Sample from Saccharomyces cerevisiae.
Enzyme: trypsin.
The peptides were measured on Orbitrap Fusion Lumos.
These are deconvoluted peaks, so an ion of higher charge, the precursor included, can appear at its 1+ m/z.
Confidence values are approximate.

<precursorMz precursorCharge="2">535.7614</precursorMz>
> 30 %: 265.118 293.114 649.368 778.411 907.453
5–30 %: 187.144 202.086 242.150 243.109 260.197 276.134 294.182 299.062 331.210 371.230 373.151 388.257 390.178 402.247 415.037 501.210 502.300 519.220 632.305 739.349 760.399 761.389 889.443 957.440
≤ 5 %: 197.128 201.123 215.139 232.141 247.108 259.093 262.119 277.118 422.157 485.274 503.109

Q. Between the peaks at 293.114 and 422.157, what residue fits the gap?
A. The observed gap, 129.043, agrees with the residue mass of glutamate (E), 129.043.

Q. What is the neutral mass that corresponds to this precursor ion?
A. Multiplying (m/z − 1.00728) by 2 gives a neutral mass of 1069.508 Da.

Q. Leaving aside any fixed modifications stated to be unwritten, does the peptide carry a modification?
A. The answer is no.

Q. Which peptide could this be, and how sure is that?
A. YEEFNQLK
Estimated confidence: 99%

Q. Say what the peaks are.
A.
  260.197 y2 +LK
  388.257 y3 +Q
  502.300 y4 +N
  649.368 y5 +F
  778.411 y6 +E
  907.453 y7 +E
  293.114 b2 +YE
  422.157 b3 +E
  371.230 y3-NH3
  485.274 y4-NH3
  760.399 y6-H2O
  761.389 y6-NH3
  889.443 y7-H2O
  265.118 a2
  242.150 internal QL
  243.109 internal NQ
  259.093 internal EE
  262.119 internal FN
  277.118 internal EF
  390.178 internal FNQ
  519.220 internal EFNQ

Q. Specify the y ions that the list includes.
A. y2, y3, y4, y5, y6 and y7.